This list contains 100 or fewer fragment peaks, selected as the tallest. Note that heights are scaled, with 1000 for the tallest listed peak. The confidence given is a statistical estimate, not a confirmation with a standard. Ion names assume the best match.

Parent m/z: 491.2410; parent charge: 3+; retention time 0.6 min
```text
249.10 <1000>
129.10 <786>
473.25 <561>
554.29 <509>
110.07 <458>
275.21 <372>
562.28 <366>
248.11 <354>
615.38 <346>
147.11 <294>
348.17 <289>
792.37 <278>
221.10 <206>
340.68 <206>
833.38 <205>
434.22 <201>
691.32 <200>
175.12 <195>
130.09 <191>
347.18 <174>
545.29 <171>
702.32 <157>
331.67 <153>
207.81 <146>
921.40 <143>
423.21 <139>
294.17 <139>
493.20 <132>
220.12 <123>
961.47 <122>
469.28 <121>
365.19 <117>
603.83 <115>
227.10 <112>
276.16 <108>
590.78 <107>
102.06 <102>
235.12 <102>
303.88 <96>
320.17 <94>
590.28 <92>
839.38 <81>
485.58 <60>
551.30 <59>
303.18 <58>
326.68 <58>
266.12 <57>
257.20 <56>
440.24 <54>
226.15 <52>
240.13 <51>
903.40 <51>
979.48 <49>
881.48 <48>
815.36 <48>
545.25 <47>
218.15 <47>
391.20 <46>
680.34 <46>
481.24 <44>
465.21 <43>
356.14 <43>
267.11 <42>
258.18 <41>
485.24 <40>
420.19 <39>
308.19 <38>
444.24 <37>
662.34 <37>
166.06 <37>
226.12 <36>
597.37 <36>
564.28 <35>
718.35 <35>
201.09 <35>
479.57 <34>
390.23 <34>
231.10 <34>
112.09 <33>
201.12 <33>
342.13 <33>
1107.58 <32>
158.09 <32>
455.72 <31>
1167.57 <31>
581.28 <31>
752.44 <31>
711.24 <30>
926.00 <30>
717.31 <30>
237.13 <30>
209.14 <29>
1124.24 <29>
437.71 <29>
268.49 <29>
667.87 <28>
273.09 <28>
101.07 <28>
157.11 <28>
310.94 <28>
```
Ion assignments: 175.12: y1, 303.18: y2, 434.22: y3, 562.28: y4, 691.32: y5, 792.37: y6, 921.40: y7, 294.17: b2, 423.21: b3, 551.30: b4, 276.16: b4++, 680.34: b5, 340.68: b5++, 391.20: b6++, 455.72: b7++, 157.11: y1-H2O, 158.09: y1-NH3, 545.25: y4-NH3, 903.40: y7-H2O, 662.34: b5-H2O, 331.67: b5-H2O++, 485.24: precursor-H2O+++, 101.07: imm. Q, 102.06: imm. E, 110.07: imm. H, 112.09: imm. R-NH3
Peptide call: RHEKETEQMQR - confident
Elemental formula: C58H98N22O21S
Bonds covered: 9 of 10
Protein: STE20-like serine/threonine-protein kinase (SLK, Q9H2G2)
Location: 1041-1051
Organism: Homo sapiens
Residues whose order the peaks leave open: R1-H2
Likely co-fragmented peptide: QHVPEEHPKDKK (3+), giving 147.11: y1, 266.12: b2, 275.21: y2, 365.19: b3, 390.23: y3, 615.38: y5, 752.44: y6, 881.48: y7, 1107.58: y9

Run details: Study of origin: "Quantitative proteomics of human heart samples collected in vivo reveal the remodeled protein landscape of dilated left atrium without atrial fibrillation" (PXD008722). The sample under study is from Homo sapiens. Conditions of this sample: material: right atrium biopsy; clinical group: mitral valve regurgitation; fraction: 2. The digestion used trypsin. Instrument: Q Exactive; fragmentation: HCD.